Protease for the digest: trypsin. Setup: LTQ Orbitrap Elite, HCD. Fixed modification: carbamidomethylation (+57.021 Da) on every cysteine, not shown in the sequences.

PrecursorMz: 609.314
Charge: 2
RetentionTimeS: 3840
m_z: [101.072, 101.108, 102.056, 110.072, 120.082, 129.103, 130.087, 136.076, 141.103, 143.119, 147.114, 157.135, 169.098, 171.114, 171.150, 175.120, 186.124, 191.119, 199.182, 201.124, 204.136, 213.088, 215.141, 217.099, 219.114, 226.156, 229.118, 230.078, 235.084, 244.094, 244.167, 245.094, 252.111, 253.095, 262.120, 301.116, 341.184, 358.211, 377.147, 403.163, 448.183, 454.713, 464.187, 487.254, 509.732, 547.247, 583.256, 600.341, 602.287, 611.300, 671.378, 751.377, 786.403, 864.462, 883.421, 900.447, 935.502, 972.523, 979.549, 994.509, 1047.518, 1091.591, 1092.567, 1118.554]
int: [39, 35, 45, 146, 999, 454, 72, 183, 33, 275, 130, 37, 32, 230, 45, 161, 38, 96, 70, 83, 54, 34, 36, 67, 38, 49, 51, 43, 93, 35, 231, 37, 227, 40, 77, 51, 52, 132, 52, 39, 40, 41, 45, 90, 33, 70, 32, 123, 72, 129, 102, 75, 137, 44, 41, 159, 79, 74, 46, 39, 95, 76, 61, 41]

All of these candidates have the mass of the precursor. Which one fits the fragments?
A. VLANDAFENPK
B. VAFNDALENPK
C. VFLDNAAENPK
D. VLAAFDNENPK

The answer is B, VAFNDALENPK. How many b and y ions does each candidate match? 5 for A, 11 for B, 5 for C and 5 for D.

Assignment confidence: 99%
Annotated peaks: 120.082 is immonium F, 129.103 is y1-18, 143.119 is a2, 244.167 is y2, 171.114 is b2, 900.447 is y8, 786.403 is y7, 358.211 is y3, 147.114 is y1, 600.341 is y5, 671.378 is y6, 191.119 is int. AF-28, 1047.518 is y9, 487.254 is y4, 262.120 is int. FN, 130.087 is y1-17, 341.184 is y3-17, 377.147 is int. FND, 301.116 is int. NDA, 226.156 is y2-18, 102.056 is immonium E, 230.078 is int. ND, 1118.554 is y10, 883.421 is y8-17, 448.183 is int. AFND, 219.114 is int. AF, 244.094 is int. EN, 101.108 is immonium K